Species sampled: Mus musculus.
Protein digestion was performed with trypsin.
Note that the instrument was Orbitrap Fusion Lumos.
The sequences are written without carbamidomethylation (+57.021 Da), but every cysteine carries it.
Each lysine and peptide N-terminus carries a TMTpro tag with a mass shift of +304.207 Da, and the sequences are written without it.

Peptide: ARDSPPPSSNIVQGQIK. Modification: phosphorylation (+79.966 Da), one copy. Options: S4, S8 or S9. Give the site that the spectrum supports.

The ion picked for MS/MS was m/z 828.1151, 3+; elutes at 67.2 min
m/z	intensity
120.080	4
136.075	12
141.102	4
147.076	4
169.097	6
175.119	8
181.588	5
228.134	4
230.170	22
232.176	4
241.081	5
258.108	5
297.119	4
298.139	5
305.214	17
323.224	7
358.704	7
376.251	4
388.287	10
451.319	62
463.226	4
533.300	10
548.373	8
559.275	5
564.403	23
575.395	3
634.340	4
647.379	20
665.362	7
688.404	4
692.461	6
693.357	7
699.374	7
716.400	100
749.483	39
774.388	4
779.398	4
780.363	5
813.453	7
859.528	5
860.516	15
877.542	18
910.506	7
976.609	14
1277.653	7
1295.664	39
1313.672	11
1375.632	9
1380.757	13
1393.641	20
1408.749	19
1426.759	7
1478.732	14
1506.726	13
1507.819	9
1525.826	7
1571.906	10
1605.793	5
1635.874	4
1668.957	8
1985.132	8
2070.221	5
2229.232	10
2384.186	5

The modification is located at S4, i.e. ARDS(ph)PPPSSNIVQGQIK. The assignment to S4 agrees with y12 at 1571.906 and y13 at 1668.957, while the assignment to S8 does not. Agreement with y12 at 1571.906 and y13 at 1668.957 is found for S4 but not for S9.

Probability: 0.99
Assigned peaks: [(451.319, "y1"), (564.403, "y2"), (692.461, "y3"), (749.483, "y4"), (877.542, "y5"), (976.609, "y6"), (1571.906, "y12"), (1668.957, "y13"), (376.251, "b1"), (647.379, "b3"), (1393.641, "b10"), (1506.726, "b11"), (1605.793, "b12"), (860.516, "y5-NH3"), (716.400, "b4-H3PO4"), (358.704, "b4-H3PO4^2"), (813.453, "b5-H3PO4"), (910.506, "b6-H3PO4"), (1295.664, "b10-H3PO4"), (1375.632, "b10-H2O"), (1408.749, "b11-H3PO4"), (1507.819, "b12-H3PO4"), (1635.874, "b13-H3PO4"), (1478.732, "a11"), (228.134, "int NI"), (305.214, "tag ion")]